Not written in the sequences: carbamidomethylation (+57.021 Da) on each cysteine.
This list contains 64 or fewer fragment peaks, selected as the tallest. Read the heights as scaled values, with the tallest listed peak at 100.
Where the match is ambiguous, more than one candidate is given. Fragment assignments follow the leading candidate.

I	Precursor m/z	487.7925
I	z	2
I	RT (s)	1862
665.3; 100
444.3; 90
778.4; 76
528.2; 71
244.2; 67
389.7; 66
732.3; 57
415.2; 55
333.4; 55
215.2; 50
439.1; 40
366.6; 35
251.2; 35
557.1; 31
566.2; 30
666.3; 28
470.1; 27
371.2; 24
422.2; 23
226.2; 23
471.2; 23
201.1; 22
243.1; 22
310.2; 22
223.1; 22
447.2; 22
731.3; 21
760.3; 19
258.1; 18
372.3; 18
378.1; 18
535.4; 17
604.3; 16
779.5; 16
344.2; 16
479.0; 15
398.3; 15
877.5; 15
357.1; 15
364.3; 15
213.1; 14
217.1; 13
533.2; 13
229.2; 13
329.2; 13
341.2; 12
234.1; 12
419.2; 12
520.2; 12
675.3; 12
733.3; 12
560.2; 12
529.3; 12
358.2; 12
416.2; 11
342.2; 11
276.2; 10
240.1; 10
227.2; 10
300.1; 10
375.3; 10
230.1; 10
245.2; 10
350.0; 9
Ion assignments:
244.2	y2
415.2	y4
528.2	y5
665.3	y6
333.4	y6^2
778.4	y7
389.7	y7^2
877.5	y8
439.1	y8^2
310.2	b3
447.2	b4
560.2	b5
731.3	b7
226.2	y2-18
479.0	parent-18^2
416.2	y4 iso1
529.3	y5 iso1
666.3	y6 iso1
779.5	y7 iso1
Putative peptide: PVIHIGNPK [very high, 99%]
Calculated mass: 973.5709 Da | Share of listed intensity explained: 45% | Backbone bonds with an ion: 6 of 8 | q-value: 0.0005 | From protein: Putative efflux system component YknX (yknX, O31710) | Position in protein: 209-217 | Precursor neutral mass: 973.570 Da | Cleavage: one end was not made by the enzyme | Stretches of unproven order: G6-N7, P8-K9

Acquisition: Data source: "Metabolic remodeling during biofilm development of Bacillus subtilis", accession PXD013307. The origin of the sample is Bacillus subtilis subsp. subtilis NCIB 3610 = ATCC 6051 = DSM 10. The sample: strain: NCIB 3610; material: pellicle biofilm cells; time: 32 h. Digest: trypsin. The data were collected using HCD fragmentation. Expect fragment mass errors of up to 0.5 m/z.